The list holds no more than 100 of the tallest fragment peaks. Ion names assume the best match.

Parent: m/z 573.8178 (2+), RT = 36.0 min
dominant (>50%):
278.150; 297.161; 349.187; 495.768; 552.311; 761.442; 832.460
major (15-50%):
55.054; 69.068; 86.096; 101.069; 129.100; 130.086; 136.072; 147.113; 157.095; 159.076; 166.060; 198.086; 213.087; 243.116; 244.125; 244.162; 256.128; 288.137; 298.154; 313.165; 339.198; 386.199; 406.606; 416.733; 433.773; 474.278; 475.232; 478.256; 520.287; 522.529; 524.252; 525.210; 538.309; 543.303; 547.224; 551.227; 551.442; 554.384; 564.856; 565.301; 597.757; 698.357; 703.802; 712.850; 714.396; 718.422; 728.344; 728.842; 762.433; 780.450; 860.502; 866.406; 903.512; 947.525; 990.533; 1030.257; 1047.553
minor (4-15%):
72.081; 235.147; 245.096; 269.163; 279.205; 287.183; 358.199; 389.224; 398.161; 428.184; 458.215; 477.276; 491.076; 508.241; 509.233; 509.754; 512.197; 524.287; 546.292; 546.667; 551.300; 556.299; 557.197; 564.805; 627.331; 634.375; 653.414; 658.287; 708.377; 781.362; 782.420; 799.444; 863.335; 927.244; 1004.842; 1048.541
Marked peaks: {"72.081": "immonium V", "86.096": "immonium L/I", "101.069": "immonium Q", "129.100": "a2", "130.086": "y1-NH3", "147.113": "y1", "157.095": "b2", "244.125": "b3", "278.150": "y2", "297.161": "b4-H2O", "349.187": "y3", "386.199": "b5", "416.733": "y7^2+", "495.768": "y9^2+", "520.287": "y4", "524.287": "y10^2+", "564.805": "prec-H2O^2+", "565.301": "prec-NH3^2+", "627.331": "b7", "761.442": "y6", "780.450": "b8-H2O", "832.460": "y7", "903.512": "y8", "990.533": "y9", "1047.553": "y10"}
Possible peptides: {"VGSAAQLK[Carbamyl]AMK": "fairly confident"}
Modified residues: carbamylation on K8 | Molecular formula: C48H87N15O15S | Monoisotopic mass: 1145.6227 Da | Mass error: -1.4 ppm | Matched intensity: 37% | Neutral mass: 1145.621 Da | Residues whose order the peaks leave open: Q6-L7

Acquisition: Sample source (organism): Morus alba. Recorded for this sample: material: suspension culture cells; extract: total protein, phenol extraction, tryptic digest. Proteolysis: trypsin. Data were collected with CID fragmentation on 6550 iFunnel Q-TOF LC/MS.